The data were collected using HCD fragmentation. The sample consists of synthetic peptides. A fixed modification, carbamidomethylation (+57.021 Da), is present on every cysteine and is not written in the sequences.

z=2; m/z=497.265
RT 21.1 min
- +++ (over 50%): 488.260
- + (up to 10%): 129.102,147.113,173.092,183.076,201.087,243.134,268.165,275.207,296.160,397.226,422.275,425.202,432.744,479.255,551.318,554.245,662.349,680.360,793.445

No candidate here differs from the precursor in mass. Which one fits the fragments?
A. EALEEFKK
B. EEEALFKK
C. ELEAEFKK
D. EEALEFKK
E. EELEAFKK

Candidate A. Ion types: b and y; matched: 9 for A, 4 for B, 6 for C, 5 for D and 4 for E.

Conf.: very high
Peak identities:
- y1-18, 129.102
- y1, 147.113
- a2, 173.092
- b2-18, 183.076
- b2, 201.087
- int(LE), 243.134
- y2, 275.207
- b3-18, 296.160
- y6^2, 397.226
- y3, 422.275
- b4-18, 425.202
- y7^2, 432.744
- p-18^2, 488.260
- y4, 551.318
- b5-18, 554.245
- y5-18, 662.349
- y5, 680.360
- y6, 793.445